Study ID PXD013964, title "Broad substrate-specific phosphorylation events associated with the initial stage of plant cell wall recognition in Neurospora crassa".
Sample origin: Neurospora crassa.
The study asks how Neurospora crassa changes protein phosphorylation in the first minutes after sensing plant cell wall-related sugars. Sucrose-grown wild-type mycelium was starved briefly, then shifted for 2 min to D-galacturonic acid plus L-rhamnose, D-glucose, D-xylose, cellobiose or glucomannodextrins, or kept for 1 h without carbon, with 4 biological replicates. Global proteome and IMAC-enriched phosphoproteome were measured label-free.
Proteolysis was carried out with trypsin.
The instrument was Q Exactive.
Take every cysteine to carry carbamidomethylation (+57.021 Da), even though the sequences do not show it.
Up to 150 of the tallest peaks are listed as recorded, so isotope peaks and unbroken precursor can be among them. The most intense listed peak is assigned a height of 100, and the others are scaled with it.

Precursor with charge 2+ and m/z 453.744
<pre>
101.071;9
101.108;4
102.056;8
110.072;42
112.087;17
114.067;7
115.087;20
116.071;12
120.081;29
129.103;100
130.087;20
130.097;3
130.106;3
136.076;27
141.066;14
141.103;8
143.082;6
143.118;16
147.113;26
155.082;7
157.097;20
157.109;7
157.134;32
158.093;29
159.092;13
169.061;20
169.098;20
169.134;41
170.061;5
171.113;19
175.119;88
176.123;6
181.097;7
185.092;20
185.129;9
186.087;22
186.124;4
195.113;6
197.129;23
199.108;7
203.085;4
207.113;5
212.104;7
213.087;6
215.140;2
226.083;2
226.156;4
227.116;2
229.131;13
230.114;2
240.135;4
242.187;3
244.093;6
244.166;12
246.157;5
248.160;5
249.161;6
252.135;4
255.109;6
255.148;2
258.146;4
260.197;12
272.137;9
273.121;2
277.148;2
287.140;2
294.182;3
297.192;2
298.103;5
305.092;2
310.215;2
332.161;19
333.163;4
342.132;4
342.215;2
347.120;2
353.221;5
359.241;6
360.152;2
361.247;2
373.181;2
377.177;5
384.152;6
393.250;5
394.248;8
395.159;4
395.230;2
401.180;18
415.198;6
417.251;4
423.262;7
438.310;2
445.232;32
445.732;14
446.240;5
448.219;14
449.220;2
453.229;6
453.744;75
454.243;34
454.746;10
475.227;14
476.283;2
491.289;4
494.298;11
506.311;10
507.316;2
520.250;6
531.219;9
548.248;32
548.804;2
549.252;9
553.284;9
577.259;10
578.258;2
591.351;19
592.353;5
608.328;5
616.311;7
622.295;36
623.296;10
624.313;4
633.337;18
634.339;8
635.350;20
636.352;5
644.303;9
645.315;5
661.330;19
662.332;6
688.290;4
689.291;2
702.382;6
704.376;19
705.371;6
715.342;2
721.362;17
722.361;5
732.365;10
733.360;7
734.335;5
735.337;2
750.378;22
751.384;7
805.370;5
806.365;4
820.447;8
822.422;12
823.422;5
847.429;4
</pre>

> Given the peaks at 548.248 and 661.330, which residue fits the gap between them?
The match is leucine or isoleucine (L/I): gap 113.082, residue mass 113.084.

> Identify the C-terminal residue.
Arginine (R)

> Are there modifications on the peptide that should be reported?
No.

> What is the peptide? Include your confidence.
RDEFLAR
Match confidence: 99%
Not ruled out: -

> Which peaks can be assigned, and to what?
immonium E at 102.06, immonium R-NH3 at 112.09, immonium F at 120.08, y1-H2O+ at 157.11, y1-NH3+ at 158.09, y1+ at 175.12, y1+ isotope at 176.12, y2-NH3+ at 229.13, y2+ at 246.16, b2-NH3+ at 255.11, b2+ at 272.14, y3-NH3+ at 342.22, y3+ at 359.24, a3+ at 373.18, b3-NH3+ at 384.15, b3+ at 401.18, precursor-NH3++ at 445.23, precursor-NH3++ isotope at 445.73, precursor++ at 453.74, precursor++ isotope at 454.24, precursor++ 2nd isotope at 454.75, y4+ at 506.31, y4+ isotope at 507.32, a4+ at 520.25, b4-NH3+ at 531.22, b4+ at 548.25, b4+ isotope at 549.25, a5+ at 633.34, a5+ isotope at 634.34, y5+ at 635.35, y5+ isotope at 636.35, b5-NH3+ at 644.30, b5+ at 661.33, b5+ isotope at 662.33, a6+ at 704.38, b6-NH3+ at 715.34, b6+ at 732.37, y6+ at 750.38, y6+ isotope at 751.38